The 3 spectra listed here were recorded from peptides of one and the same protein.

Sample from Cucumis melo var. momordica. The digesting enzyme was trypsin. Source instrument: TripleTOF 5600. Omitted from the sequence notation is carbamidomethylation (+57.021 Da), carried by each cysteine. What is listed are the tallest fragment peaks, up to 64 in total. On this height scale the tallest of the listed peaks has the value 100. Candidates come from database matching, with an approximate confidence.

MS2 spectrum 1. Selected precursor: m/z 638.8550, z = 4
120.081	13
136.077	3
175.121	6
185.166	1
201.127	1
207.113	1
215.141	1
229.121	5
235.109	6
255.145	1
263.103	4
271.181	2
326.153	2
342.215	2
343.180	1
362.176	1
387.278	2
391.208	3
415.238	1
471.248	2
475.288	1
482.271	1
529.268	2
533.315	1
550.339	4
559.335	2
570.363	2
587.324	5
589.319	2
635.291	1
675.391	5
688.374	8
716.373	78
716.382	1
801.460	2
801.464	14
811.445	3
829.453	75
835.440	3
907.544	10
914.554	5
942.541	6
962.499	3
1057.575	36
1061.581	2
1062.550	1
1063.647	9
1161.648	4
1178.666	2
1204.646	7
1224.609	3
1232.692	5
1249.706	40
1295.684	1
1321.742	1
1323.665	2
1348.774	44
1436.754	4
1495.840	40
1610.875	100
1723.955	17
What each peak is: y1 at 175.12, y3 at 387.28, y4 at 550.34, y7 at 907.54, y8 at 1063.65, y9 at 1178.67, y10 at 1249.71, y11 at 1348.77, y12 at 1495.84, y13 at 1610.88, y14 at 1723.96, b2 at 235.11, b3 at 391.21, b5 at 587.32, b6 at 716.37, b7 at 829.45, b7^2+ at 415.24, b8 at 942.54, b9 at 1057.58, b10 at 1204.65, y2-NH3 at 271.18, y4-NH3 at 533.32, y9-NH3 at 1161.65, y10-NH3 at 1232.69, b7-H2O at 811.45, a2 at 207.11, a5 at 559.34, a7 at 801.46, a8 at 914.55, int(DF) at 263.10, int(EIID) at 471.25, int(RPVE) at 482.27, imm. F at 120.08, imm. Y at 136.08
Peptide: SFRPVEIIDFVADRPFLYVIR, almost certain

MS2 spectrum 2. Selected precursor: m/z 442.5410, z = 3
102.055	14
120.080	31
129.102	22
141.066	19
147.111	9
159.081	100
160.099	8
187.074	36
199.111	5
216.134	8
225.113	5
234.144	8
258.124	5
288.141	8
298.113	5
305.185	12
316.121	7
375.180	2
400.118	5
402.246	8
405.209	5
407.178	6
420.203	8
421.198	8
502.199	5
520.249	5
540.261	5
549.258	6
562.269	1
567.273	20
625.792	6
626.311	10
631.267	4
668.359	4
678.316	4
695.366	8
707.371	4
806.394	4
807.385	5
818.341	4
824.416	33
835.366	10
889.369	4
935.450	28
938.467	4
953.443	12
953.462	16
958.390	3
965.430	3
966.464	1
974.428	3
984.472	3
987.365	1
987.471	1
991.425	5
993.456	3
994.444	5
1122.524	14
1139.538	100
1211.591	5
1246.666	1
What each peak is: y1 at 147.11, y2 at 234.14, y3 at 305.19, y4 at 420.20, y5 at 567.27, y6 at 695.37, y7 at 824.42, y8 at 953.46, y9 at 1139.54, b2 at 187.07, b4 at 502.20, y1-H2O at 129.10, y2-H2O at 216.13, y5-H2O at 549.26, y7-H2O at 806.39, y7-NH3 at 807.39, y8-H2O at 935.45, y9-NH3 at 1122.52, y10-H2O^2+ at 625.79, b7-NH3 at 889.37, imm. E at 102.06, imm. F at 120.08
Peptide: GEWEEKFDASK, almost certain

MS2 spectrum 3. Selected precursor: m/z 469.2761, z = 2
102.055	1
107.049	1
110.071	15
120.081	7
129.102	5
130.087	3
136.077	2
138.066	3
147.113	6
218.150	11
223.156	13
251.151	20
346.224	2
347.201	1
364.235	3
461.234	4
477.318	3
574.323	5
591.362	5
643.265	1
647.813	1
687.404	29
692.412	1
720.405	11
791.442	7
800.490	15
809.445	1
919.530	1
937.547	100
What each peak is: y1 at 147.11, y2 at 218.15, y4 at 461.23, y5 at 574.32, y6 at 687.40, y7 at 800.49, b2 at 251.15, b3 at 364.24, b4 at 477.32, b5 at 591.36, b6 at 720.41, b7 at 791.44, y1-H2O at 129.10, y1-NH3 at 130.09, b3-H2O at 346.22, a2 at 223.16, a6 at 692.41, parent at 937.55, imm. E at 102.06, imm. H at 110.07
Peptide: HLLLNEAK, almost certain

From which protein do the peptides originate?
Serpin-ZX (E6C27_scaffold82G006250, A0A5A7VDL5).

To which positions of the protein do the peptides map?
HLLLNEAK (20-27), GEWEEKFDASK (175-185), SFRPVEIIDFVADRPFLYVIR (350-370).

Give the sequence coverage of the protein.
40 of 389 amino acid residues (10%).